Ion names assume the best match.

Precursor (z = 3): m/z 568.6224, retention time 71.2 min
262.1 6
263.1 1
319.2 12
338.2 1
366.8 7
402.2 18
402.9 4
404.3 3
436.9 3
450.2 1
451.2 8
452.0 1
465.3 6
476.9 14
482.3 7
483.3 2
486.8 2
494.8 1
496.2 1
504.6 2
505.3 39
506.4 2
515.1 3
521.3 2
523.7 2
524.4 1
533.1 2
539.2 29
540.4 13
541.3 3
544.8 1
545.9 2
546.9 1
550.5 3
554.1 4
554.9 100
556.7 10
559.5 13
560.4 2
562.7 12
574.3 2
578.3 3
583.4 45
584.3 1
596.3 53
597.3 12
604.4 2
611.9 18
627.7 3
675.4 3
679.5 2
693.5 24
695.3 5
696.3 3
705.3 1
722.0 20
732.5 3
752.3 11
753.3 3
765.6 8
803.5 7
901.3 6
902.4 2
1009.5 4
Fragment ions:
- 262.1: y(2)
- 319.2: y(3)
- 402.2: b(6)++
- 404.3: b(1)
- 451.2: y(9)++
- 476.9: b(7)++
- 482.3: y(4)
- 483.3: y(4) 13C
- 486.8: y(10)++
- 505.3: b(8)++
- 521.3: y(5)-H2O
- 539.2: y(5)
- 540.4: y(5) 13C
- 554.9: b(9)++
- 562.7: p-H2O+++
- 578.3: y(6)-H2O
- 583.4: b(10)++
- 596.3: y(6)
- 597.3: y(6) 13C
- 611.9: b(11)++
- 675.4: b(4)
- 693.5: b(12)++
- 695.3: y(7)
- 696.3: y(7) 13C
- 722.0: b(13)++
- 732.5: b(5)
- 752.3: y(8)
- 753.3: y(8) 13C
- 765.6: b(14)++
- 803.5: b(6)
- 901.3: y(9)
- 902.4: y(9) 13C
- 1009.5: b(8)
Leading candidate: [TMTpro]-VSLAGAC[Methylthio]GVGGYGSR
Match confidence: 0.99
Formula: C65[13C]7H119N19[15N]2O22S2; Precursor mass error: -0.1 ppm; Share of listed intensity explained: 85%; Bond coverage: 12 of 14; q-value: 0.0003; Source protein: Keratin, type II cytoskeletal 5 (KRT5, P13647); Residues: 49-63; Order not shown by the fragments: S2-A4

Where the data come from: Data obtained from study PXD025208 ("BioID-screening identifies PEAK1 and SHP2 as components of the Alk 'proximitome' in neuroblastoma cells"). Species sampled: Homo sapiens. Sample conditions: strain: neuroblastoma cell line expressing inducible ALK-BirA*; material: cells; extract: streptavidin pull-down of biotinylated proteins. Protease for the digest: trypsin. Run on Orbitrap Fusion Lumos, fragmented with CID. Low-resolution MS/MS; allow 0.5 m/z on fragment masses.